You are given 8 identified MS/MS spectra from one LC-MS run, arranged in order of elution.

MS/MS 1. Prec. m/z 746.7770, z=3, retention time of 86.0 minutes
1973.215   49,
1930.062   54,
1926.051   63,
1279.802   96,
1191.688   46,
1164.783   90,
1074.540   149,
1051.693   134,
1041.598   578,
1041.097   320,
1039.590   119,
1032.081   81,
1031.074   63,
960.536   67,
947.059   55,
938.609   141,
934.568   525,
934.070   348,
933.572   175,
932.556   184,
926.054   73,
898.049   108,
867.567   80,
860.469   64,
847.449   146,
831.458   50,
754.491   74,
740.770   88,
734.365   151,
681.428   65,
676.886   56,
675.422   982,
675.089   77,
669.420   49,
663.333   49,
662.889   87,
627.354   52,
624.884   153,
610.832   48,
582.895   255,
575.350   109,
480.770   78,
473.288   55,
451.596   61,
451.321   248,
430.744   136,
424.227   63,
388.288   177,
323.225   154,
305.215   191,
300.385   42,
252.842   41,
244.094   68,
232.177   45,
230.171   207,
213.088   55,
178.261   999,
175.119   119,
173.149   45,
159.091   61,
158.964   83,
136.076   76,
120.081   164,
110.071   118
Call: [Acetyl]-GDPSK[TMTpro]QDILAIFK[TMTpro]R
Confidence: 0.99
Intensity explained: 28%
Bonds covered: 9 of 13
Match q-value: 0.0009
Protein: ADP-ribosylation factor GTPase-activating protein 3 (Arfgap3, Q9D8S3)
Residues whose order the peaks leave open: G1-D2, P3-K5, F12-K13
Matched peaks:
1973.215   49 n/a,
1930.062   54 n/a,
1926.051   63 n/a,
1279.802   96 y8,
1191.688   46 n/a,
1164.783   90 y7,
1074.540   149 b7,
1051.693   134 y6,
1041.598   578 n/a,
1041.097   320 n/a,
1039.590   119 n/a,
1032.081   81 n/a,
1031.074   63 n/a,
960.536   67 n/a,
947.059   55 n/a,
938.609   141 y5,
934.568   525 n/a,
934.070   348 n/a,
933.572   175 n/a,
932.556   184 n/a,
926.054   73 n/a,
898.049   108 n/a,
867.567   80 y4,
860.469   64 n/a,
847.449   146 n/a,
831.458   50 b5,
754.491   74 y3,
740.770   88 precursor-H2O^3,
734.365   151 n/a,
681.428   65 n/a,
676.886   56 n/a,
675.422   982 y12^3,
675.089   77 n/a,
669.420   49 n/a,
663.333   49 n/a,
662.889   87 n/a,
627.354   52 n/a,
624.884   153 n/a,
610.832   48 n/a,
582.895   255 y7^2,
575.350   109 n/a,
480.770   78 n/a,
473.288   55 n/a,
451.596   61 n/a,
451.321   248 n/a,
430.744   136 n/a,
424.227   63 n/a,
388.288   177 n/a,
323.225   154 n/a,
305.215   191 cleaved tag,
300.385   42 n/a,
252.842   41 n/a,
244.094   68 n/a,
232.177   45 n/a,
230.171   207 n/a,
213.088   55 n/a,
178.261   999 n/a,
175.119   119 y1,
173.149   45 n/a,
159.091   61 n/a,
158.964   83 n/a,
136.076   76 n/a,
120.081   164 imm. F,
110.071   118 n/a

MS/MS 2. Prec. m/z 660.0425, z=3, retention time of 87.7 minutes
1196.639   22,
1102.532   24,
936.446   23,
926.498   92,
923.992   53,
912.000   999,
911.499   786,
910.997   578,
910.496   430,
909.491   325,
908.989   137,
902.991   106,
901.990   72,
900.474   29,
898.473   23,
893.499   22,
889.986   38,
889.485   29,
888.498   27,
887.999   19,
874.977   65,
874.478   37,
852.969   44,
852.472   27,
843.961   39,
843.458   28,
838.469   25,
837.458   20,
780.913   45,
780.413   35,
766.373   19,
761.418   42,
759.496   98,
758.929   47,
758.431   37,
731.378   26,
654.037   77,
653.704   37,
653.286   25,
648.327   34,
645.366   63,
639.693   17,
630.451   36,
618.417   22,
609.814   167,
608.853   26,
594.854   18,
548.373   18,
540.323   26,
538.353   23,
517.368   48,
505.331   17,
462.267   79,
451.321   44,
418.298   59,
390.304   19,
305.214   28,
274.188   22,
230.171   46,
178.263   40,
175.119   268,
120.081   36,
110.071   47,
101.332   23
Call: [TMTpro]-LVTQPAMRVTDSTVR
Confidence: 0.90
Intensity explained: 14%
Bonds covered: 6 of 14
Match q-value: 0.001
Residues whose order the peaks leave open: Q4-D11, S12-T13
Matched peaks:
1196.639   22 n/a,
1102.532   24 n/a,
936.446   23 n/a,
926.498   92 n/a,
923.992   53 n/a,
912.000   999 n/a,
911.499   786 n/a,
910.997   578 n/a,
910.496   430 n/a,
909.491   325 n/a,
908.989   137 n/a,
902.991   106 n/a,
901.990   72 n/a,
900.474   29 n/a,
898.473   23 n/a,
893.499   22 b14-H2O^2,
889.986   38 n/a,
889.485   29 n/a,
888.498   27 n/a,
887.999   19 n/a,
874.977   65 n/a,
874.478   37 n/a,
852.969   44 b13^2,
852.472   27 n/a,
843.961   39 b13-H2O^2,
843.458   28 n/a,
838.469   25 n/a,
837.458   20 n/a,
780.913   45 y14^2,
780.413   35 n/a,
766.373   19 n/a,
761.418   42 n/a,
759.496   98 n/a,
758.929   47 b11^2,
758.431   37 n/a,
731.378   26 y13^2,
654.037   77 precursor-H2O^3,
653.704   37 n/a,
653.286   25 n/a,
648.327   34 n/a,
645.366   63 n/a,
639.693   17 n/a,
630.451   36 n/a,
618.417   22 b3,
609.814   167 n/a,
608.853   26 n/a,
594.854   18 n/a,
548.373   18 n/a,
540.323   26 n/a,
538.353   23 n/a,
517.368   48 b2,
505.331   17 n/a,
462.267   79 y4,
451.321   44 n/a,
418.298   59 b1,
390.304   19 a1,
305.214   28 cleaved tag,
274.188   22 y2,
230.171   46 n/a,
178.263   40 n/a,
175.119   268 y1,
120.081   36 n/a,
110.071   47 n/a,
101.332   23 n/a

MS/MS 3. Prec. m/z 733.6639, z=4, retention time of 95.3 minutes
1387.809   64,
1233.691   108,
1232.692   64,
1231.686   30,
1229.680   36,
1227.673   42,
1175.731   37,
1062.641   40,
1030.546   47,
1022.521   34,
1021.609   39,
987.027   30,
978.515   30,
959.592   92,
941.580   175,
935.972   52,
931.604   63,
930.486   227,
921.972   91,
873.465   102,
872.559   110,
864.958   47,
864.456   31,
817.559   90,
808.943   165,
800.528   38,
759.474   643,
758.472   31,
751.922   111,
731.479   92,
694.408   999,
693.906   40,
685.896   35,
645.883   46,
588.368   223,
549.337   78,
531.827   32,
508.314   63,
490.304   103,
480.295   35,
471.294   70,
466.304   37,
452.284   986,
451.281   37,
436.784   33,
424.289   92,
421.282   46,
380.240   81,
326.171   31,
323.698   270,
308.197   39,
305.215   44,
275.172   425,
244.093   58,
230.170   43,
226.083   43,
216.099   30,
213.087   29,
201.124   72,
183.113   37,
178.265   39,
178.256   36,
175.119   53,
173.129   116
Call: [TMTpro]-FPPLISINENDPDLMNPIK[TMTpro]R
Confidence: 0.99
Intensity explained: 77%
Bonds covered: 16 of 19
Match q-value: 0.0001
Residues whose order the peaks leave open: P3-L4, P17-K19
Matched peaks:
1387.809   64 y9,
1233.691   108 n/a,
1232.692   64 n/a,
1231.686   30 y19-H2O^2,
1229.680   36 n/a,
1227.673   42 n/a,
1175.731   37 y7,
1062.641   40 y6,
1030.546   47 y15^2,
1022.521   34 n/a,
1021.609   39 n/a,
987.027   30 y14^2,
978.515   30 y14-NH3^2,
959.592   92 b6,
941.580   175 b6-H2O,
935.972   52 n/a,
931.604   63 y5,
930.486   227 y13^2,
921.972   91 y13-NH3^2,
873.465   102 y12^2,
872.559   110 b5,
864.958   47 y12-NH3^2,
864.456   31 y12-H2O^2,
817.559   90 y4,
808.943   165 y11^2,
800.528   38 y4-NH3,
759.474   643 b4,
758.472   31 n/a,
751.922   111 y10^2,
731.479   92 a4,
694.408   999 y9^2,
693.906   40 n/a,
685.896   35 y9-NH3^2,
645.883   46 y8^2,
588.368   223 y7^2,
549.337   78 b2,
531.827   32 y6^2,
508.314   63 PPLIS internal,
490.304   103 n/a,
480.295   35 n/a,
471.294   70 n/a,
466.304   37 y5^2,
452.284   986 b1,
451.281   37 n/a,
436.784   33 n/a,
424.289   92 a1,
421.282   46 PPLI internal,
380.240   81 n/a,
326.171   31 PDL internal,
323.698   270 n/a,
308.197   39 PPL internal,
305.215   44 cleaved tag,
275.172   425 n/a,
244.093   58 NE internal,
230.170   43 n/a,
226.083   43 NE-H2O internal,
216.099   30 NE-CO internal,
213.087   29 DP internal,
201.124   72 IS internal,
183.113   37 IS-H2O internal,
178.265   39 n/a,
178.256   36 n/a,
175.119   53 y1,
173.129   116 IS-CO internal

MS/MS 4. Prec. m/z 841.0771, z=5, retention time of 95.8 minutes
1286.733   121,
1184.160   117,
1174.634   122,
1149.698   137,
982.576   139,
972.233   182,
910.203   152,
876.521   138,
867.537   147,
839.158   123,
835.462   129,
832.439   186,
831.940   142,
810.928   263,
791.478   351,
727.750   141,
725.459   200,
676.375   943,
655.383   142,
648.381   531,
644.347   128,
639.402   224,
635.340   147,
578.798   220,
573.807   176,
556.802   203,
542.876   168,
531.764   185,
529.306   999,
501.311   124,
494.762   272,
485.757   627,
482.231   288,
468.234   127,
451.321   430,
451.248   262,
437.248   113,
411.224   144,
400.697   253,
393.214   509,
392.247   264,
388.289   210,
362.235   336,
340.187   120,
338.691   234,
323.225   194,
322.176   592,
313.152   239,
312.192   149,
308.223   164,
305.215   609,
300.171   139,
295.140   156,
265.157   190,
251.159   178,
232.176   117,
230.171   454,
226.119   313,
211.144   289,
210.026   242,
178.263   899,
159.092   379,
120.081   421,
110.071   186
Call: [TMTpro]-SHFPQSWLWTIEELK[TMTpro]EPEK[TMTpro]NGISTK[TMTpro]
Confidence: 0.90
Intensity explained: 52%
Bonds covered: 11 of 24
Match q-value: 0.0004
Protein: Complement C3 (C3, P01027)
Residues whose order the peaks leave open: P4-Q5, W7-L8, I11-E16, P17-I22, S23-T24
Matched peaks:
1286.733   121 n/a,
1184.160   117 n/a,
1174.634   122 n/a,
1149.698   137 n/a,
982.576   139 n/a,
972.233   182 y17^3,
910.203   152 y16^3,
876.521   138 y15^3,
867.537   147 n/a,
839.158   123 n/a,
835.462   129 n/a,
832.439   186 n/a,
831.940   142 n/a,
810.928   263 n/a,
791.478   351 y9^2,
727.750   141 n/a,
725.459   200 n/a,
676.375   943 b3,
655.383   142 n/a,
648.381   531 a3,
644.347   128 b8^2,
639.402   224 y3,
635.340   147 b8-H2O^2,
578.798   220 b7-H2O^2,
573.807   176 n/a,
556.802   203 n/a,
542.876   168 n/a,
531.764   185 n/a,
529.306   999 b2,
501.311   124 a2,
494.762   272 b6^2,
485.757   627 b6-H2O^2,
482.231   288 n/a,
468.234   127 n/a,
451.321   430 y1,
451.248   262 b5^2,
437.248   113 n/a,
411.224   144 n/a,
400.697   253 n/a,
393.214   509 n/a,
392.247   264 b1,
388.289   210 n/a,
362.235   336 n/a,
340.187   120 n/a,
338.691   234 b3^2,
323.225   194 n/a,
322.176   592 n/a,
313.152   239 PQS internal,
312.192   149 n/a,
308.223   164 n/a,
305.215   609 cleaved tag,
300.171   139 WL internal,
295.140   156 PQS-H2O internal,
265.157   190 b2^2,
251.159   178 n/a,
232.176   117 n/a,
230.171   454 n/a,
226.119   313 PQ internal,
211.144   289 n/a,
210.026   242 n/a,
178.263   899 n/a,
159.092   379 imm. W,
120.081   421 imm. F,
110.071   186 imm. H

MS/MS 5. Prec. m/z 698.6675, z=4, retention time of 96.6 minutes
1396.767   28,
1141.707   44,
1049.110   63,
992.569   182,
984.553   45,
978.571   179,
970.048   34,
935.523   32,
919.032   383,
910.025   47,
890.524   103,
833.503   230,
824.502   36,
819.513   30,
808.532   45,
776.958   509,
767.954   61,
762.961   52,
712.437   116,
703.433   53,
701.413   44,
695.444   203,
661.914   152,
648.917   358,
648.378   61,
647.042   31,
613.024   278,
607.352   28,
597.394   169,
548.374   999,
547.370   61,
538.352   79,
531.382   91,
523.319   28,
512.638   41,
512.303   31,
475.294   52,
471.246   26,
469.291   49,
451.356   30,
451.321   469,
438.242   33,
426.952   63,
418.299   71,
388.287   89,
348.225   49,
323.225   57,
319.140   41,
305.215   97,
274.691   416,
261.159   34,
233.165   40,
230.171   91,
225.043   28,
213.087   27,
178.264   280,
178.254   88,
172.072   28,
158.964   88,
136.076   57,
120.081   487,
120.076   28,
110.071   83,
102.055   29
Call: [TMTpro]-IITEK[TMTpro]ETEINGFLFPK[TMTpro]
Confidence: 0.99
Intensity explained: 66%
Bonds covered: 13 of 15
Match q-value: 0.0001
Protein: Sterol 26-hydroxylase, mitochondrial (Cyp27a1, Q9DBG1)
Residues whose order the peaks leave open: T3-K5
Matched peaks:
1396.767   28 n/a,
1141.707   44 n/a,
1049.110   63 b13^2,
992.569   182 b12^2,
984.553   45 n/a,
978.571   179 n/a,
970.048   34 n/a,
935.523   32 n/a,
919.032   383 b11^2,
910.025   47 b11-H2O^2,
890.524   103 b10^2,
833.503   230 b9^2,
824.502   36 b9-H2O^2,
819.513   30 n/a,
808.532   45 y4,
776.958   509 b8^2,
767.954   61 b8-H2O^2,
762.961   52 n/a,
712.437   116 b7^2,
703.433   53 b7-H2O^2,
701.413   44 n/a,
695.444   203 y3,
661.914   152 b6^2,
648.917   358 n/a,
648.378   61 n/a,
647.042   31 n/a,
613.024   278 n/a,
607.352   28 n/a,
597.394   169 b5^2,
548.374   999 y2,
547.370   61 n/a,
538.352   79 n/a,
531.382   91 b2,
523.319   28 n/a,
512.638   41 n/a,
512.303   31 n/a,
475.294   52 n/a,
471.246   26 n/a,
469.291   49 n/a,
451.356   30 n/a,
451.321   469 y1,
438.242   33 n/a,
426.952   63 n/a,
418.299   71 b1,
388.287   89 n/a,
348.225   49 y3^2,
323.225   57 n/a,
319.140   41 NGF internal,
305.215   97 cleaved tag,
274.691   416 y2^2,
261.159   34 FL internal,
233.165   40 FL-CO internal,
230.171   91 n/a,
225.043   28 n/a,
213.087   27 n/a,
178.264   280 n/a,
178.254   88 n/a,
172.072   28 NG internal,
158.964   88 n/a,
136.076   57 n/a,
120.081   487 imm. F,
120.076   28 n/a,
110.071   83 n/a,
102.055   29 imm. E

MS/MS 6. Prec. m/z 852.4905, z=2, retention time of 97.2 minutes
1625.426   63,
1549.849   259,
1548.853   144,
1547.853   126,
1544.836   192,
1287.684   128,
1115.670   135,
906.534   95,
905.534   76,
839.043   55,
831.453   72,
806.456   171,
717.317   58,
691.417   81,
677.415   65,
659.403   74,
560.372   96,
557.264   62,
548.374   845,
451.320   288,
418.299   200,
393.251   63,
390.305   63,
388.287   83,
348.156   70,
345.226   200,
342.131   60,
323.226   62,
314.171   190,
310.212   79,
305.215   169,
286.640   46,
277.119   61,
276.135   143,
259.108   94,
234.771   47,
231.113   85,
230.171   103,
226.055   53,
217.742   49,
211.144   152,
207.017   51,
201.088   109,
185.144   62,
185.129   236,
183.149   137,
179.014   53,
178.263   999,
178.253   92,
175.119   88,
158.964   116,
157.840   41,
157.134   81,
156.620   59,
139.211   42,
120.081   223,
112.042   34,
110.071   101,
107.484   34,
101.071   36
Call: [TMTpro]-LAAMLTLPEDVAR
Confidence: 0.90
Intensity explained: 14%
Bonds covered: 7 of 12
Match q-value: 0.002
Protein: [Pyruvate dehydrogenase [acetyl-transferring]]-phosphatase 2, mitochondrial (Pdp2, Q504M2)
Residues whose order the peaks leave open: L5-T6, L7-P8, E9-D10, V11-A12
Matched peaks:
1625.426   63 n/a,
1549.849   259 n/a,
1548.853   144 n/a,
1547.853   126 n/a,
1544.836   192 n/a,
1287.684   128 n/a,
1115.670   135 b8,
906.534   95 n/a,
905.534   76 b6,
839.043   55 n/a,
831.453   72 n/a,
806.456   171 n/a,
717.317   58 n/a,
691.417   81 b4,
677.415   65 n/a,
659.403   74 n/a,
560.372   96 b3,
557.264   62 n/a,
548.374   845 n/a,
451.320   288 n/a,
418.299   200 b1,
393.251   63 n/a,
390.305   63 a1,
388.287   83 n/a,
348.156   70 n/a,
345.226   200 y3,
342.131   60 n/a,
323.226   62 n/a,
314.171   190 n/a,
310.212   79 n/a,
305.215   169 cleaved tag,
286.640   46 n/a,
277.119   61 n/a,
276.135   143 n/a,
259.108   94 n/a,
234.771   47 n/a,
231.113   85 n/a,
230.171   103 n/a,
226.055   53 n/a,
217.742   49 n/a,
211.144   152 n/a,
207.017   51 n/a,
201.088   109 n/a,
185.144   62 n/a,
185.129   236 n/a,
183.149   137 n/a,
179.014   53 n/a,
178.263   999 n/a,
178.253   92 n/a,
175.119   88 y1,
158.964   116 n/a,
157.840   41 n/a,
157.134   81 n/a,
156.620   59 n/a,
139.211   42 n/a,
120.081   223 n/a,
112.042   34 n/a,
110.071   101 n/a,
107.484   34 n/a,
101.071   36 n/a

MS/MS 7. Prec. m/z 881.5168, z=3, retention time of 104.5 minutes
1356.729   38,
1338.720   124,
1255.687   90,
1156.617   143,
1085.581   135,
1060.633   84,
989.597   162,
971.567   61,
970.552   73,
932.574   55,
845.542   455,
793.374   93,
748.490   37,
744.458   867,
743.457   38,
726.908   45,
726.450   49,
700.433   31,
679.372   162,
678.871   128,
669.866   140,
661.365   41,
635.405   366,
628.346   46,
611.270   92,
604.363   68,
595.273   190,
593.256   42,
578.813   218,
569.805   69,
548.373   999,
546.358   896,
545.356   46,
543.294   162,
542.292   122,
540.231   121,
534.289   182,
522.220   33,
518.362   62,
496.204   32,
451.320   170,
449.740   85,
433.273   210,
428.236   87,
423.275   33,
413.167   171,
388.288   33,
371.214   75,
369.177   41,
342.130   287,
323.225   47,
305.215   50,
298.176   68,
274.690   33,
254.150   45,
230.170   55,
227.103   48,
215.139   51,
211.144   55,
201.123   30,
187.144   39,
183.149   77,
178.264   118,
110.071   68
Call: [TMTpro]-QIPTPEDAVTILAGSPLSPK[TMTpro]
Confidence: 0.99
Intensity explained: 70%
Bonds covered: 16 of 19
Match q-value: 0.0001
Protein: Nascent polypeptide-associated complex subunit alpha, muscle-specific form (Naca, P70670)
Residues whose order the peaks leave open: P3-T4, P5-E6
Matched peaks:
1356.729   38 b10,
1338.720   124 b10-H2O,
1255.687   90 b9,
1156.617   143 b8,
1085.581   135 b7,
1060.633   84 y8,
989.597   162 y7,
971.567   61 n/a,
970.552   73 b6,
932.574   55 y6,
845.542   455 y5,
793.374   93 n/a,
748.490   37 y4,
744.458   867 b4,
743.457   38 n/a,
726.908   45 n/a,
726.450   49 b4-H2O,
700.433   31 n/a,
679.372   162 n/a,
678.871   128 n/a,
669.866   140 n/a,
661.365   41 n/a,
635.405   366 y3,
628.346   46 n/a,
611.270   92 PTPEDA internal,
604.363   68 n/a,
595.273   190 n/a,
593.256   42 n/a,
578.813   218 n/a,
569.805   69 n/a,
548.373   999 y2,
546.358   896 b2,
545.356   46 n/a,
543.294   162 n/a,
542.292   122 n/a,
540.231   121 PTPED internal,
534.289   182 n/a,
522.220   33 n/a,
518.362   62 a2,
496.204   32 n/a,
451.320   170 y1,
449.740   85 n/a,
433.273   210 b1,
428.236   87 n/a,
423.275   33 y5^2,
413.167   171 PEDA internal,
388.288   33 n/a,
371.214   75 n/a,
369.177   41 n/a,
342.130   287 PED internal,
323.225   47 n/a,
305.215   50 cleaved tag,
298.176   68 SPL internal,
274.690   33 y2^2,
254.150   45 n/a,
230.170   55 n/a,
227.103   48 PE internal,
215.139   51 TI internal,
211.144   55 IP internal,
201.123   30 VT internal,
187.144   39 TI-CO internal,
183.149   77 IP-CO internal,
178.264   118 n/a,
110.071   68 n/a

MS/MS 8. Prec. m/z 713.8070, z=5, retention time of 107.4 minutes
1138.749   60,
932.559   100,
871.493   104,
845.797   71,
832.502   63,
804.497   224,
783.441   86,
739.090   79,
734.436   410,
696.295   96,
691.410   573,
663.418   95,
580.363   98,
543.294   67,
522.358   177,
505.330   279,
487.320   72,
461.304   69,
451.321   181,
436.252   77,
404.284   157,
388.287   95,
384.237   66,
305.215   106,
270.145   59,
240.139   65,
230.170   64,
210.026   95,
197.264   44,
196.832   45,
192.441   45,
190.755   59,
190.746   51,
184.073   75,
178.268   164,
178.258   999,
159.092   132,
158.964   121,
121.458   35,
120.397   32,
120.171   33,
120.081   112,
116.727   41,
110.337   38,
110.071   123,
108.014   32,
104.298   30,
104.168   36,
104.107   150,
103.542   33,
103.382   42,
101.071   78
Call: [TMTpro]-VTWIQVSTMEELLDLK[TMTpro]AQHPDAK[TMTpro]
Confidence: 0.90
Intensity explained: 48%
Bonds covered: 10 of 22
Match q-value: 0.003
Protein: Xanthine dehydrogenase/oxidase (Xdh, Q00519)
Residues whose order the peaks leave open: V6-M9, E10-Q18, P20-D21
Matched peaks:
1138.749   60 n/a,
932.559   100 b5,
871.493   104 y5,
845.797   71 n/a,
832.502   63 n/a,
804.497   224 b4,
783.441   86 n/a,
739.090   79 y14^3,
734.436   410 y4,
696.295   96 n/a,
691.410   573 b3,
663.418   95 a3,
580.363   98 n/a,
543.294   67 n/a,
522.358   177 y2,
505.330   279 b2,
487.320   72 b2-H2O,
461.304   69 n/a,
451.321   181 y1,
436.252   77 y5^2,
404.284   157 b1,
388.287   95 n/a,
384.237   66 n/a,
305.215   106 cleaved tag,
270.145   59 n/a,
240.139   65 n/a,
230.170   64 n/a,
210.026   95 n/a,
197.264   44 n/a,
196.832   45 n/a,
192.441   45 n/a,
190.755   59 n/a,
190.746   51 n/a,
184.073   75 n/a,
178.268   164 n/a,
178.258   999 n/a,
159.092   132 imm. W,
158.964   121 n/a,
121.458   35 n/a,
120.397   32 n/a,
120.171   33 n/a,
120.081   112 n/a,
116.727   41 n/a,
110.337   38 n/a,
110.071   123 imm. H,
108.014   32 n/a,
104.298   30 n/a,
104.168   36 n/a,
104.107   150 n/a,
103.542   33 n/a,
103.382   42 n/a,
101.071   78 imm. Q

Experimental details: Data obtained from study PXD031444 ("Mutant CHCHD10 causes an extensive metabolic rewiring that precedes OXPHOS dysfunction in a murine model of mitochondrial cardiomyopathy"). The sample comes from Mus musculus. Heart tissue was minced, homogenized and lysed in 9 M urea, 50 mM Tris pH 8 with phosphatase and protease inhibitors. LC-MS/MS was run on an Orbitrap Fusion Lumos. Proteolysis: trypsin. Spectra were recorded on Orbitrap Fusion Lumos using HCD fragmentation.